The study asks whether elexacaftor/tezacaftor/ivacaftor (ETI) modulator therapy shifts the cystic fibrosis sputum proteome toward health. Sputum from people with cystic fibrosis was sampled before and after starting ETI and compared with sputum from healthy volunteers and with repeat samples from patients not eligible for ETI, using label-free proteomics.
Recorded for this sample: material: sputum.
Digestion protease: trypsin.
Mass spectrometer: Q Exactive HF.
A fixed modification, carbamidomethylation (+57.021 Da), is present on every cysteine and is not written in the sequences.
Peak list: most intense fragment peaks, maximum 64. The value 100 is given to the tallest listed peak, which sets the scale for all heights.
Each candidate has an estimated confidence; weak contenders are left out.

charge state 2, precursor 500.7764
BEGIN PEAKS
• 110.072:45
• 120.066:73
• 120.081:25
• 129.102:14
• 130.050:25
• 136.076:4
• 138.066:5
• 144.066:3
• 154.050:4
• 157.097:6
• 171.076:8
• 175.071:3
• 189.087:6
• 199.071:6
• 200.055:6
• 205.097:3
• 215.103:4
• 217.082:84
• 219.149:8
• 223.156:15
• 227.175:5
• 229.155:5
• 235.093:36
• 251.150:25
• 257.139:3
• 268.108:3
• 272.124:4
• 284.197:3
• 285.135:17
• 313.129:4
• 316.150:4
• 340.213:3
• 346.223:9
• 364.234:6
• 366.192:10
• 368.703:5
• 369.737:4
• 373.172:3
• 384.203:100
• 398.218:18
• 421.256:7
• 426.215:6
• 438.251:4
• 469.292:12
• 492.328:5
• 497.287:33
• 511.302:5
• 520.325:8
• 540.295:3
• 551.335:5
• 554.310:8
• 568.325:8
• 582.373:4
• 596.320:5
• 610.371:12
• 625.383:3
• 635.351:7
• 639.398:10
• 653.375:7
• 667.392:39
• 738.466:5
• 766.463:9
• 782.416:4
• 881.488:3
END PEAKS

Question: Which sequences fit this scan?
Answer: VFHLLGVDT
Match confidence: 0.99

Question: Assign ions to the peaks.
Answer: 120.066 (y1); 235.093 (y2); 384.203 (b3); 497.287 (b4); 610.371 (b5); 667.392 (b6); 766.463 (b7); 881.488 (b8); 217.082 (y2-H2O); 316.150 (y3-H2O); 373.172 (y4-H2O); 368.703 (y7-H2O^2+); 366.192 (b3-H2O); 219.149 (a2); 469.292 (a4); 582.373 (a5); 639.398 (a6); 738.466 (a7); 129.102 (int. GV-CO); 157.097 (int. GV); 215.103 (int. VD); 223.156 (int. HL-CO); 227.175 (int. LL); 251.150 (int. HL); 257.139 (int. FH-CO); 272.124 (int. GVD); 284.197 (int. LLG); 285.135 (int. FH); 364.234 (int. HLL); 398.218 (int. FHL); 421.256 (int. HLLG); 511.302 (int. FHLL); 110.072 (Imm-H); 120.081 (Imm-F)

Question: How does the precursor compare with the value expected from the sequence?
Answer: Theoretical m/z = 500.7767, thus error = -0.7 ppm.

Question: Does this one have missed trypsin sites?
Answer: No missed cleavages.

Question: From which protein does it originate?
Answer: Purine nucleoside phosphorylase (PNP, P00491), residues 102 to 110.

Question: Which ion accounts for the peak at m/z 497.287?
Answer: It is b4 at m/z 497.287: the first 4 residues (VFHL), charge 1+.